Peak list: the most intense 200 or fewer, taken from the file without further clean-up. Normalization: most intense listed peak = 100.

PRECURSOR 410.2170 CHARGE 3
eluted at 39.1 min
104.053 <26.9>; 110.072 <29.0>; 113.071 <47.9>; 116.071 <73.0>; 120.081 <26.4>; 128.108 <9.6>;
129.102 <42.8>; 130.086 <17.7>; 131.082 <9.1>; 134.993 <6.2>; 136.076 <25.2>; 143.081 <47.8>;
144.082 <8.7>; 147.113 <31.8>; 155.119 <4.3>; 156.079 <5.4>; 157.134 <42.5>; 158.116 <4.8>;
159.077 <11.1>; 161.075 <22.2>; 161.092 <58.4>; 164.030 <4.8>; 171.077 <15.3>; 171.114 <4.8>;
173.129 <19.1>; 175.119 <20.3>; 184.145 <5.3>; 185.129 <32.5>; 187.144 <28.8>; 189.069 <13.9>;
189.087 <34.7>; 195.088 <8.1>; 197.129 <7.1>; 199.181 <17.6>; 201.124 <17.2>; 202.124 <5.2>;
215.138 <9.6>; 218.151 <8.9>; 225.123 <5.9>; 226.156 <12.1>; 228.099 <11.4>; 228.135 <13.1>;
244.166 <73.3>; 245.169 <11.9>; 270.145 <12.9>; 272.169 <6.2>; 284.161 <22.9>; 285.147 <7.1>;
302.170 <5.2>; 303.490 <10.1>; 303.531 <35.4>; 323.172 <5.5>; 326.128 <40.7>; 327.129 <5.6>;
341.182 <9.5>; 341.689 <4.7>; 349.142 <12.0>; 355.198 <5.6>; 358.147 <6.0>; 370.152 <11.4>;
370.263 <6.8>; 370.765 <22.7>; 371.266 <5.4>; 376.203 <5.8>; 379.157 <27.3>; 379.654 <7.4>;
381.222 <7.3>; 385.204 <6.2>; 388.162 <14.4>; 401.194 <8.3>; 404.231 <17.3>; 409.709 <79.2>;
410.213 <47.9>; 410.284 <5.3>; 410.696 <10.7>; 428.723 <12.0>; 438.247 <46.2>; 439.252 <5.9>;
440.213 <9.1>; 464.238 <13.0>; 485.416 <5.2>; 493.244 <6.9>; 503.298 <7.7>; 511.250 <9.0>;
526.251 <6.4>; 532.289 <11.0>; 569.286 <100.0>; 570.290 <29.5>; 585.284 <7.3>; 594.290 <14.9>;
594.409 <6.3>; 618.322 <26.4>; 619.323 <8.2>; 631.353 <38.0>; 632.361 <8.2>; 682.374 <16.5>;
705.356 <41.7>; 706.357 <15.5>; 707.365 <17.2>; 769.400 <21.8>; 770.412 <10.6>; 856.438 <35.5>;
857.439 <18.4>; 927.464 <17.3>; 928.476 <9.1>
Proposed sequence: STLASSIMGHPK (confident)
PTMs: none | Precursor error: +0.8 ppm | Intensity explained: 40% | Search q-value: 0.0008 | Protein match: Fe-S cluster assembly ATPase SufC (sufC, A0ABT6TFQ2) | Observed mass: 1227.629 Da | Order not shown by the fragments: S1-T2
Annotated peaks: 104.053 = imm. M; 110.072 = imm. H; 129.102 = y_1-18; 130.086 = y_1-17; 147.113 = y_1; 161.092 = a_2; 171.077 = b_2-18; 189.087 = b_2; 226.156 = y_2-18; 244.166 = y_2; 245.169 = y_2 iso1; 284.161 = b_3-18; 285.147 = y_5(2+); 302.170 = b_3; 326.128 = internal-MGH; 327.129 = internal-MGH iso1; 341.689 = y_6(2+); 355.198 = b_4-18; 376.203 = y_7-18(2+); 381.222 = y_3; 385.204 = y_7(2+); 428.723 = y_8(2+); 438.247 = y_4; 439.252 = y_4 iso1; 464.238 = y_9(2+); 493.244 = b_10(2+); 569.286 = y_5; 570.290 = y_5 iso1; 682.374 = y_6; 769.400 = y_7; 856.438 = y_8; 857.439 = y_8 iso1; 927.464 = y_9

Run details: In terms of species, the sample is from Cohnella sp. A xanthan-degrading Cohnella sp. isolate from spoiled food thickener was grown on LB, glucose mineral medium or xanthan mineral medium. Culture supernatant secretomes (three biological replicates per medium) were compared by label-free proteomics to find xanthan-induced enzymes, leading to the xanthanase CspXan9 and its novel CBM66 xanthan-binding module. Recorded for this sample: strain: 56 VKM B-36720; genome: JAZDQE000000000; material: culture supernatant (secretome); extract: in-gel tryptic digest. Enzyme: trypsin. Peptides were fragmented with HCD and the spectra were recorded on Q Exactive HF.